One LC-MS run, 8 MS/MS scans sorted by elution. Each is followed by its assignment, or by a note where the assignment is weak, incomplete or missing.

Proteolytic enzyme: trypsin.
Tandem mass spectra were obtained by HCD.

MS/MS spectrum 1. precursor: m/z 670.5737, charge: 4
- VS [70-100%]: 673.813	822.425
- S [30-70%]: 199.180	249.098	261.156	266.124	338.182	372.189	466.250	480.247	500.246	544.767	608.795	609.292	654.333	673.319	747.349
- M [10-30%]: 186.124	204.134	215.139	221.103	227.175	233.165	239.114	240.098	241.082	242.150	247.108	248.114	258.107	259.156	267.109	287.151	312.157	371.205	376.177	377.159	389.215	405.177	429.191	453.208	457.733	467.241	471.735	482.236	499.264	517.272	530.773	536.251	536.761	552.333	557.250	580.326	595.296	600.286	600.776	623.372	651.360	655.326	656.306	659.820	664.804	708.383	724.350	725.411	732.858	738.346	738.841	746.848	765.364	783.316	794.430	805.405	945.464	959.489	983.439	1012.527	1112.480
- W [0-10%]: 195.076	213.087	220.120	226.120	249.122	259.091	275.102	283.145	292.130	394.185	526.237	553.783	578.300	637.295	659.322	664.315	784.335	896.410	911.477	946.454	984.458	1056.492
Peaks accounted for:
- y2 +GK, 204.134
- y3 +G, 261.156
- y4 +Q, 389.215
- y5 +Q, 517.272
- y6 +H, 654.333
- y8 +YQ, 945.464
- y19³⁺, 738.346
- b3 +RFY, 467.241
- b4 +L, 580.326
- b5 +A, 651.360
- b6 +G, 708.383
- b7 +N, 822.425
- b8 +H, 959.489
- b8²⁺, 480.247
- b9²⁺ +E, 544.767
- b10²⁺ +Q, 608.795
- b11²⁺ +E, 673.319
- b12²⁺ +F, 746.848
- y2-H2O, 186.124
- y4-H2O, 371.205
- y4-NH3, 372.189
- y5-NH3, 500.246
- y7-NH3, 765.364
- y11-NH3²⁺, 659.322
- b2-NH3, 287.151
- b7-NH3, 805.405
- b8-NH3²⁺, 471.735
- b9-NH3²⁺, 536.251
- b10-NH3²⁺, 600.286
- b11-H2O²⁺, 664.315
- b11-NH3²⁺, 664.804
- a4, 552.333
- a7, 794.430
- int(LAG), 242.150
- int(QHQ), 394.185
- int(QEF), 405.177
- int(YQH), 429.191
- int(YQHQ), 557.250
- b10²⁺ isotope, 609.292
- y11-NH3²⁺ isotope, 659.820
Sequence: RFYLAGNHEQEFLQ[+0.9840]YQHQQGGK (45%); alternatively RFYLAGNHEQ[+0.9840]EFLQYQHQQGGK (25%); alternatively RFYLAGNHEQEFLQYQ[+0.9840]HQQGGK (15%); alternatively RFYLAGNHEQEFLQYQHQQGGK selected as M+1 (10%)
Precursor neutral mass: 2678.266 Da

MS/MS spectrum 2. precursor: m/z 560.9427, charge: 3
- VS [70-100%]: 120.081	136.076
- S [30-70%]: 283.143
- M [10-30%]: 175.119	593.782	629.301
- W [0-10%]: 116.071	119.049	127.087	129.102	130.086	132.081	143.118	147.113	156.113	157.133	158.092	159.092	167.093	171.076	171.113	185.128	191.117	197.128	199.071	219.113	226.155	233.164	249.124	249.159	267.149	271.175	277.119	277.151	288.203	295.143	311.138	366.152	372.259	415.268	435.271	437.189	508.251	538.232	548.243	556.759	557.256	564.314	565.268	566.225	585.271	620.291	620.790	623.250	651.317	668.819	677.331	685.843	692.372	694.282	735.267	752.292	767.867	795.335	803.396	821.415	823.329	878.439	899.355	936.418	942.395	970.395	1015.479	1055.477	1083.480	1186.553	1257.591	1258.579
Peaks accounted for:
- y1 +R, 175.119
- y2 +L, 288.203
- y3 +F, 435.271
- y4 +E, 564.314
- y5 +Q, 692.372
- y6 +E, 821.415
- y7²⁺ +H[+57.0215], 508.251
- y8²⁺ +N, 565.268
- y9 +G, 1186.553
- y9²⁺, 593.782
- y10 +A, 1257.591
- y10²⁺, 629.301
- y11²⁺ +L, 685.843
- b2 +FY, 311.138
- y1-NH3, 158.092
- y2-NH3, 271.175
- y6-H2O, 803.396
- y8-NH3²⁺, 556.759
- y9-NH3²⁺, 585.271
- y10-H2O²⁺, 620.291
- y10-NH3²⁺, 620.790
- y11-NH3²⁺, 677.331
- a2, 283.143
- int(LA-CO), 157.133
- int(LA), 185.128
- int(EF-CO), 249.124
- int(EF), 277.119
- int(GNH[+57.0215]), 366.152
- int(AGNH[+57.0215]), 437.189
- imm. F, 120.081
- imm. Y, 136.076
- y8-NH3²⁺ isotope, 557.256
Sequence: FYLAGNH[+57.0215]EQEFLR (70%); alternatively FYLAGNHE[+57.0215]QEFLR (5%)
Localization is not certain.
Precursor neutral mass: 1679.806 Da

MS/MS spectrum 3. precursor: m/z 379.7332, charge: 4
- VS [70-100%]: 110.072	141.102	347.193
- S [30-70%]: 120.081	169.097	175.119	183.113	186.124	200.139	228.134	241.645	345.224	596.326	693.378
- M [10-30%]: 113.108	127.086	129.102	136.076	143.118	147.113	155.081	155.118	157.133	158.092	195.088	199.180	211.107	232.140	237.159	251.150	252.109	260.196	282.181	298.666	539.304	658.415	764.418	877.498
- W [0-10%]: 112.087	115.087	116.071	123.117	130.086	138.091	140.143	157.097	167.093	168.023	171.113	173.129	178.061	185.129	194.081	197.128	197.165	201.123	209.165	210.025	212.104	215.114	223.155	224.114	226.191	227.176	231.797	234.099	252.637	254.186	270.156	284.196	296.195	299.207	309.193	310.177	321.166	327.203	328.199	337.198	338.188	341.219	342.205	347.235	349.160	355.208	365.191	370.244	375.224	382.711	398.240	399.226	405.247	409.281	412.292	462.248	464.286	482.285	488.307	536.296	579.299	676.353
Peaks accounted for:
- y1 +R, 175.119
- y2 +G, 232.140
- y3 +L, 345.224
- y4 +H, 482.285
- y4²⁺, 241.645
- y5 +G, 539.304
- y5²⁺, 270.156
- y6 +G, 596.326
- y6²⁺, 298.666
- y7 +P, 693.378
- y7²⁺, 347.193
- y7³⁺, 231.797
- y8 +A, 764.418
- y8²⁺, 382.711
- y9 +L, 877.498
- b2 +LN, 228.134
- b3 +L, 341.219
- y1-NH3, 158.092
- y2-NH3, 215.114
- y3-NH3, 328.199
- y6-NH3, 579.299
- y7-NH3, 676.353
- b2-NH3, 211.107
- a2, 200.139
- int(PG-CO), 127.086
- int(AP-CO), 141.102
- int(LG-CO), 143.118
- int(PG), 155.081
- int(LA-CO), 157.133
- int(GH-CO), 167.093
- int(AP), 169.097
- int(LG), 171.113
- int(LA), 185.129
- int(GH), 195.088
- int(LL-CO), 199.180
- int(PGG), 212.104
- int(HL-CO), 223.155
- int(LL), 227.176
- int(HL), 251.150
- int(GGH), 252.109
- int(LAP), 282.181
- int(LK[+57.0215]), 299.207
- int(PGGH), 349.160
- int(GGHL), 365.191
- int(K[+57.0215]LA), 370.244
- int(LLK[+57.0215]), 412.292
- int(PGGHL), 462.248
- imm. H, 110.072
- imm. R-NH3, 112.087
Sequence: LNLLK[+57.0215]LAPGGHLGR (70%)
Precursor neutral mass: 1514.904 Da

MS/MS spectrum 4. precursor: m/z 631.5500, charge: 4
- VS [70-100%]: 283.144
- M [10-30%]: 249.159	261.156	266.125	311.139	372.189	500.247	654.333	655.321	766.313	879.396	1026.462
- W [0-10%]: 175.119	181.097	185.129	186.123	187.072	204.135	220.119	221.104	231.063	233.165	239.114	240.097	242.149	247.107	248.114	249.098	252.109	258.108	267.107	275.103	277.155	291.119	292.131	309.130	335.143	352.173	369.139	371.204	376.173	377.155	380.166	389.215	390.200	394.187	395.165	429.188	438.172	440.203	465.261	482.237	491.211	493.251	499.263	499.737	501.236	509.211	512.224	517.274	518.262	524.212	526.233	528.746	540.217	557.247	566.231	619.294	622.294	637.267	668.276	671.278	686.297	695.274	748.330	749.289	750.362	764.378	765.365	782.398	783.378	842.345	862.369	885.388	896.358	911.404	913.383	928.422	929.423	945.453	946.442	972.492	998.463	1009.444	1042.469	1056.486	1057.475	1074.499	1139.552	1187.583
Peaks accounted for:
- y2 +GK, 204.135
- y3 +G, 261.156
- y4 +Q, 389.215
- y5 +Q, 517.274
- y6 +H, 654.333
- y7 +Q[+0.9840], 783.378
- y8 +Y, 946.442
- y9 +Q, 1074.499
- y10 +L, 1187.583
- y15²⁺, 929.423
- b2 +FY, 311.139
- y2-H2O, 186.123
- y4-H2O, 371.204
- y4-NH3, 372.189
- y5-NH3, 500.247
- y9-NH3, 1057.475
- b9-H2O, 1042.469
- a2, 283.144
- int(LAG), 242.149
- int(GNH), 309.130
- int(HEQ-H2O), 377.155
- int(AGNH), 380.166
- int(EFL), 390.200
- int(HQQ), 394.187
- int(HEQ), 395.165
- int(GNHE), 438.172
- int(NHEQ), 509.211
- int(QEFL), 518.262
- int(HEQE), 524.212
Sequence: FYLAGNHEQEFLQYQ[+0.9840]HQQGGK (65%); alternatively FYLAGNHEQEFLQ[+0.9840]YQHQQGGK (25%)
Localization is not certain.
Precursor neutral mass: 2522.171 Da

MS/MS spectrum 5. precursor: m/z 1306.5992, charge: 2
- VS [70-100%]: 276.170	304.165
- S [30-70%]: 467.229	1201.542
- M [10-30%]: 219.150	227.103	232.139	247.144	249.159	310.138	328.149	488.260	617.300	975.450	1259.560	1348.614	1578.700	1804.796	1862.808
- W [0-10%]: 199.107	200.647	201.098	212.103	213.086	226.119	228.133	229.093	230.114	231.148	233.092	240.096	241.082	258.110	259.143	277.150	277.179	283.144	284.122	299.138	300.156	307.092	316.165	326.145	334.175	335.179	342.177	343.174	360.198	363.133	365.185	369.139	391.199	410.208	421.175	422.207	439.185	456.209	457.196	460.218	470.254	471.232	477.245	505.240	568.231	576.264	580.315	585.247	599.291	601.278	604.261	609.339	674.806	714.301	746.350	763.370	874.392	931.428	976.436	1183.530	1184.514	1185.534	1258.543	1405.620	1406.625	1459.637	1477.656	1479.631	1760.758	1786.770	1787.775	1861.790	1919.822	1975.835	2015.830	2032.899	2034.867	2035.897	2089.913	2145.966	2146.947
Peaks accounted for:
- y2 +GR, 232.139
- y3 +Q, 360.198
- y4 +Q, 488.260
- y5 +E, 617.300
- y6 +E, 746.350
- y7 +Q, 874.392
- y8 +T, 975.450
- y10 +PE, 1201.542
- y11 +F, 1348.614
- y11²⁺, 674.806
- y12 +E, 1477.656
- y13 +T, 1578.700
- y15 +PE, 1804.796
- y17 +GN, 1975.835
- y18 +G, 2032.899
- y19 +L, 2145.966
- b2 +[+57.0215]-VF, 304.165
- b3 +Y, 467.229
- b4 +L, 580.315
- y3-NH3, 343.174
- y4-NH3, 471.232
- y5-H2O, 599.291
- y10-H2O, 1183.530
- y10-NH3, 1184.514
- y12-H2O, 1459.637
- y15-H2O, 1786.770
- y15-NH3, 1787.775
- y18-NH3, 2015.830
- a2, 276.170
- int(PE-CO), 199.107
- int(NP), 212.103
- int(PE), 227.103
- int(LGG), 228.133
- int(GGN), 229.093
- int(TQ), 230.114
- int(QE-H2O), 240.096
- int(QE), 258.110
- int(PET-H2O), 310.138
- int(GGNP), 326.145
- int(PET), 328.149
- int(YLG), 334.175
- int(LGGN), 342.177
- int(YLGG), 391.199
- int(PETQ), 456.209
- int(PETE), 457.196
- int(PETQE), 585.247
- int(PETEF), 604.261
Sequence: [+57.0215]-VFYLGGNPETEFPETQEEQQGR (75%)
Precursor neutral mass: 2611.184 Da

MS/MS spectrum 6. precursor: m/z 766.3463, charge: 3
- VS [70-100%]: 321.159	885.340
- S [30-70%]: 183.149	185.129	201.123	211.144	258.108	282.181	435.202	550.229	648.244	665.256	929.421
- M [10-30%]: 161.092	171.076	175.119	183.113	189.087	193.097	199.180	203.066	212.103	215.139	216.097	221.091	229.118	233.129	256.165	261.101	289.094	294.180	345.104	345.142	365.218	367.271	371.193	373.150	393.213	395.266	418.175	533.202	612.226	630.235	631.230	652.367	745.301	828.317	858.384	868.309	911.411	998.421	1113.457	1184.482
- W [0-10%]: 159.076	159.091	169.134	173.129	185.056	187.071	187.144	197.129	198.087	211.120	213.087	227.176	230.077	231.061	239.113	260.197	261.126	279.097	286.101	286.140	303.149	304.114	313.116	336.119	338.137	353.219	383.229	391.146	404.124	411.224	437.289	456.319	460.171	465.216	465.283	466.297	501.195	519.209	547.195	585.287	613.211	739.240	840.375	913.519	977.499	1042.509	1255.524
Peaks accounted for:
- y2 +C[+71.0371]K, 321.159
- y3 +N, 435.202
- y4 +D, 550.229
- y5 +D, 665.256
- y6 +Y, 828.317
- y7 +G, 885.340
- y8 +I, 998.421
- y9 +D, 1113.457
- y10 +A, 1184.482
- y11 +A, 1255.524
- b2 +TS, 189.087
- b3 +D, 304.114
- b4 +S, 391.146
- b5 +Q, 519.209
- b6 +E, 648.244
- b7 +P, 745.301
- b8 +L, 858.384
- b9 +A, 929.421
- b10 +I, 1042.509
- y2-H2O, 303.149
- y3-NH3, 418.175
- y4-NH3, 533.202
- y7-NH3, 868.309
- b2-H2O, 171.076
- b3-H2O, 286.101
- b5-H2O, 501.195
- b6-H2O, 630.235
- b8-H2O, 840.375
- b9-H2O, 911.411
- a2, 161.092
- int(AD-CO), 159.076
- int(PL-CO), 183.149
- int(SD-H2O), 185.056
- int(LA), 185.129
- int(AD), 187.071
- int(GY-CO), 193.097
- int(SQ-H2O), 198.087
- int(DI-CO), 201.123
- int(SD), 203.066
- int(PL), 211.144
- int(SQ), 216.097
- int(GY), 221.091
- int(DI), 229.118
- int(DN), 230.077
- int(DD), 231.061
- int(AIA), 256.165
- int(QE), 258.108
- int(NC[+71.0371]-CO), 261.101
- int(YD), 279.097
- int(PLA), 282.181
- int(DIG), 286.140
- int(NC[+71.0371]), 289.094
- int(GYD), 336.119
- int(DDN), 345.104
- int(SQE), 345.142
- int(IAAD), 371.193
- int(PLAI), 395.266
- int(DNC[+71.0371]), 404.124
- int(EPLA), 411.224
- int(DSQE), 460.171
Sequence: TSDSQEPLAIAADIGYDDNC[+71.0371]K (75%)
Precursor neutral mass: 2296.017 Da

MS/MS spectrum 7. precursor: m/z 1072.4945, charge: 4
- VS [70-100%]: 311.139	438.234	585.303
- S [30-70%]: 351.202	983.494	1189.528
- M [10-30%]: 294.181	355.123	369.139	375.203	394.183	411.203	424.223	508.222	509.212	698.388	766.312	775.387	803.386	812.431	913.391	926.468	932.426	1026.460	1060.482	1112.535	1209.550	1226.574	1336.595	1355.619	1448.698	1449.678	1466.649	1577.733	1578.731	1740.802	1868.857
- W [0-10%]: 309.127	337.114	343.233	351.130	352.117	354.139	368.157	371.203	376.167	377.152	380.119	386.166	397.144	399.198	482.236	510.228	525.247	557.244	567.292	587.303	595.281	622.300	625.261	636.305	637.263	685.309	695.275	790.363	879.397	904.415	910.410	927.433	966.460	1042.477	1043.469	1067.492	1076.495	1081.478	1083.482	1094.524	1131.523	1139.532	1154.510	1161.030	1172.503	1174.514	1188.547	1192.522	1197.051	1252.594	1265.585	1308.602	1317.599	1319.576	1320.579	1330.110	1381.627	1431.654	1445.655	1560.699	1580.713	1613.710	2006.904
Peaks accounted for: none
Sequence: no confident match
Precursor neutral mass: 4285.949 Da

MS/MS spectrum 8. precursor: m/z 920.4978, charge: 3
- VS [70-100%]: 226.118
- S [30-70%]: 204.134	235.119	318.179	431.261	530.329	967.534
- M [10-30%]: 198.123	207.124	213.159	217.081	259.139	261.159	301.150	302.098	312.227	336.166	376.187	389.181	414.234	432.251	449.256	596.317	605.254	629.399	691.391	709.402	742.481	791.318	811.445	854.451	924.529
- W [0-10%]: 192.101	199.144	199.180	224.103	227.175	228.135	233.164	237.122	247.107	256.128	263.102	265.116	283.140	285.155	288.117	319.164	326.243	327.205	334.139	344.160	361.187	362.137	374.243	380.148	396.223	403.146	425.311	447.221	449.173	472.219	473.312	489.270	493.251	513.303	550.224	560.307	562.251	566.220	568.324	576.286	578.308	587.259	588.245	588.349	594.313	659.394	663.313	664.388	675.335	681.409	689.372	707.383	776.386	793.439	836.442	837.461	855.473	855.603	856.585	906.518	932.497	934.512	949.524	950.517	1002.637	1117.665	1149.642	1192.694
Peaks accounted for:
- y2 +GK, 204.134
- y3 +N, 318.179
- y4 +L, 431.261
- y5 +V, 530.329
- y6 +V, 629.399
- y7 +L, 742.481
- y9 +FI, 1002.637
- y10 +D, 1117.665
- b2 +SK[+43.0058], 259.139
- b4 +PH, 493.251
- b6 +TL, 707.383
- b7 +F, 854.451
- b8 +L, 967.534
- y3-NH3, 301.150
- y4-NH3, 414.234
- y5-NH3, 513.303
- b5-H2O, 576.286
- b6-H2O, 689.372
- b7-H2O, 836.442
- b8-H2O, 949.524
- int(LNG), 285.155
- int(TDA), 288.117
- int(DAD), 302.098
- int(LVV), 312.227
- int(ILV), 326.243
- int(VLN), 327.205
- int(ADF), 334.139
- int(PHT), 336.166
- int(LFL), 374.243
- int(DFI), 376.187
- int(PQY), 389.181
- int(TDAD), 403.146
- int(ILVV), 425.311
- int(ADFI), 447.221
- int(FILV), 473.312
- int(DFIL), 489.270
- int(PHTLF), 596.317
- int(PQYTD), 605.254
- int(PHTLFL), 709.402
Sequence: SK[+43.0058]PHTLFLPQYTDADFILVVLNGK (85%)
Precursor neutral mass: 2758.472 Da